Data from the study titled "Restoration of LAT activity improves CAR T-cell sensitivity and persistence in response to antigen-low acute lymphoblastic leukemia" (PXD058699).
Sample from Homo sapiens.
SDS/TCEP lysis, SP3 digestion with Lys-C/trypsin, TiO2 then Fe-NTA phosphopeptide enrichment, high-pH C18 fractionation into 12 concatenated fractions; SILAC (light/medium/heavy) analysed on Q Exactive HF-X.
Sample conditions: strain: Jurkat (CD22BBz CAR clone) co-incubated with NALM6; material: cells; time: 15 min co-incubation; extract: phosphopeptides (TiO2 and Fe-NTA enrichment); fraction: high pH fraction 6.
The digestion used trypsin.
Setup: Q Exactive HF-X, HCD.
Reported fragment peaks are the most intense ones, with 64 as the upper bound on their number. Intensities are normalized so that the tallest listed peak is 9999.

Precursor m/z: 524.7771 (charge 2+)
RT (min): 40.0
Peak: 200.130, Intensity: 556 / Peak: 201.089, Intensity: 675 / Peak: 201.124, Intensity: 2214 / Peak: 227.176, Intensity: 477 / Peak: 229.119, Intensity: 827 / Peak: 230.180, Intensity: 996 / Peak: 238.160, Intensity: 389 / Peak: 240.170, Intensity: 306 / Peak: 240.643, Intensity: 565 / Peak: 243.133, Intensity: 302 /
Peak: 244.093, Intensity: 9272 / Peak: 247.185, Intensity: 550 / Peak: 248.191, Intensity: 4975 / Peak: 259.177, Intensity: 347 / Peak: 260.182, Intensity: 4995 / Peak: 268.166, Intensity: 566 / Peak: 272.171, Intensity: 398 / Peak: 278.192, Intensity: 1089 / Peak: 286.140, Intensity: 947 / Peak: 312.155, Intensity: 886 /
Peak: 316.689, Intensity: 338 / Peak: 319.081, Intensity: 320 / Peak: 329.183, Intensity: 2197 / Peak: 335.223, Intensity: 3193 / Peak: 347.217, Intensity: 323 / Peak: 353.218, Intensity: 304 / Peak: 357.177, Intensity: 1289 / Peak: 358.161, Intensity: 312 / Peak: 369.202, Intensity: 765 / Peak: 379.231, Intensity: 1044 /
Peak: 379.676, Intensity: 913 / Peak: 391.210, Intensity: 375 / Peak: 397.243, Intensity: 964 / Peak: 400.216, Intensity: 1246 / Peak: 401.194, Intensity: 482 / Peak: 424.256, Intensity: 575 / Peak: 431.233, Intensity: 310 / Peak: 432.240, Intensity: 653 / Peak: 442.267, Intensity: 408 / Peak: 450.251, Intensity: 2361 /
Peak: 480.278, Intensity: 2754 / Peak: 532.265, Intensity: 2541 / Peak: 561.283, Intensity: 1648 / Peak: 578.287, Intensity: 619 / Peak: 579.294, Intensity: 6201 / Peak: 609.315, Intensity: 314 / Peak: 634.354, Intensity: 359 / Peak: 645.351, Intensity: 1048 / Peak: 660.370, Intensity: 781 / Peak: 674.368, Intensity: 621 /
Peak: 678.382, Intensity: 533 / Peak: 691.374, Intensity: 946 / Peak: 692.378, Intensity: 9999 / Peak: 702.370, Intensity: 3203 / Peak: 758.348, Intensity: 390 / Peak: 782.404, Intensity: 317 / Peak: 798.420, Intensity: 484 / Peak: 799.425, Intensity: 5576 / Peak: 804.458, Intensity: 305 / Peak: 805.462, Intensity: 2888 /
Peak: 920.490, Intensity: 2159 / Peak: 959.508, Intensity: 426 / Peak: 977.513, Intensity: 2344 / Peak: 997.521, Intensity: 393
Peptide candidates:
1. AGDLLEDSPK(+4) - 0.99
Modifications: a SILAC label on K10 | Molecular formula: C44H69[2H]4N11O18 | Error: +1.0 ppm | Share of listed intensity explained: 58% | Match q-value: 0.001 | Protein: Hepatoma-derived growth factor (HDGF, P51858) | Position in protein: 158-167 | Neutral mass: 1047.540 Da
Peak identities: 692.378 is y6; 244.093 is b3; 579.294 is y5; 248.191 is y2; 335.223 is y3; 805.462 is y7; 450.251 is y4; 977.513 is y9; 201.124 is internal-DL-CO; 329.183 is a4; 920.490 is y8; 561.283 is y5-H2O; 357.177 is b4; 230.180 is y2-H2O; 286.140 is internal-GDL; 229.119 is internal-DL; 432.240 is y4-H2O; 674.368 is y6-H2O; 227.176 is internal-LL; 959.508 is y9-H2O; 358.161 is internal-LED; 243.133 is internal-LE